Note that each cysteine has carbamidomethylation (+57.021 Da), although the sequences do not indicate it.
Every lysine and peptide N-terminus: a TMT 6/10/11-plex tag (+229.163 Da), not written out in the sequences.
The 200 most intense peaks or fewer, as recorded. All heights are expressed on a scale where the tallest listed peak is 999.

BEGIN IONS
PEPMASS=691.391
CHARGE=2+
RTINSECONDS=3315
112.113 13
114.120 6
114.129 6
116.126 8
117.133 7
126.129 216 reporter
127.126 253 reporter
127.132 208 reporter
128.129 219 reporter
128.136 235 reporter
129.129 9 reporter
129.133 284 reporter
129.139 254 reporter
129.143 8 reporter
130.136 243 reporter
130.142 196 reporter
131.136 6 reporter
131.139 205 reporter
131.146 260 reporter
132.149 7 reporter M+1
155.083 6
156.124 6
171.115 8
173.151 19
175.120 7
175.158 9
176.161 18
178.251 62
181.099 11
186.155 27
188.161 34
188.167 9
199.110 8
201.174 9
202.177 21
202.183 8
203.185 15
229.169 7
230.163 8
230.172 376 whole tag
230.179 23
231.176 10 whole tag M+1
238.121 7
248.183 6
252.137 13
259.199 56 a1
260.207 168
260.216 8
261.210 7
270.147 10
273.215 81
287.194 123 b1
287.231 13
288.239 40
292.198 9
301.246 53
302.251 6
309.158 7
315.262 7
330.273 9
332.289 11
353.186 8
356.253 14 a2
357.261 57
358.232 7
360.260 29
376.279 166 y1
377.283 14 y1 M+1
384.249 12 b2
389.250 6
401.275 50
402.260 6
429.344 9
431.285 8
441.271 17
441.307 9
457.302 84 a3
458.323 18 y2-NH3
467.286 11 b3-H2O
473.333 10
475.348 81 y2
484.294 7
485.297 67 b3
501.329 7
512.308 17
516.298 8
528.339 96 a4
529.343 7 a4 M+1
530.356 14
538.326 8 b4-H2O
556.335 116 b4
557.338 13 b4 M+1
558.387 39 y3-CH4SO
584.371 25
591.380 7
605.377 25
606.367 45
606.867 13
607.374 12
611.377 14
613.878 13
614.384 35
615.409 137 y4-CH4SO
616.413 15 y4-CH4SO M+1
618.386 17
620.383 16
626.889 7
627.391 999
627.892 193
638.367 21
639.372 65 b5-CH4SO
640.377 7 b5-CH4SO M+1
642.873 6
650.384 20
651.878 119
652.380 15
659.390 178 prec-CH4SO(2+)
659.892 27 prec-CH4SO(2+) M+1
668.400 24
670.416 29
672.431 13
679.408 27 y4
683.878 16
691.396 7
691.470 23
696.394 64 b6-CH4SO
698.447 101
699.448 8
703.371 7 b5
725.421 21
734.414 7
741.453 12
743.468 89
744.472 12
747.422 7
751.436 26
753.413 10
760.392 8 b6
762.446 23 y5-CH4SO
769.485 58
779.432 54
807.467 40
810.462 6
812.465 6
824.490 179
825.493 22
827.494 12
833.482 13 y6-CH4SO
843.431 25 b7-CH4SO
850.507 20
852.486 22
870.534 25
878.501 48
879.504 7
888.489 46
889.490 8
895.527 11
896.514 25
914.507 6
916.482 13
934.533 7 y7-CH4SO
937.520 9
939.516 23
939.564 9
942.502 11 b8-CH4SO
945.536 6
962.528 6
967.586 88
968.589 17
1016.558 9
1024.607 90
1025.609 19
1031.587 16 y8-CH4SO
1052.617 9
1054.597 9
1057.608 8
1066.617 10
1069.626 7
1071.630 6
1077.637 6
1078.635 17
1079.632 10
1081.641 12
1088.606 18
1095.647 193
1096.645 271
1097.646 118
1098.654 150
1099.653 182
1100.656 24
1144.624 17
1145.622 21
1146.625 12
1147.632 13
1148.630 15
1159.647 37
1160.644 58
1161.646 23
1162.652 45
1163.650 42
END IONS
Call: GPTAM[+15.9949]GM[+15.9949]VK
Posterior probability: 90%
Mods: oxidation on M5 and oxidation on M7; Molecular formula: C53[13C]8H106N12[15N]2O17S2; Calculated mass: 1380.7511 Da; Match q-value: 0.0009; From protein: Uncharacterized protein (Dhaf_2612, B8FVC9); Residues whose order the peaks leave open: none

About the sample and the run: Sample source (organism): Desulfitobacterium hafniense DCB-2. Experimental condition: strain: DCB-2; material: cells; extract: OFF-Gel peptide fraction; fraction: 12. Peptides were generated by digestion with trypsin. Spectra from Orbitrap Fusion Lumos, fragmentation method HCD.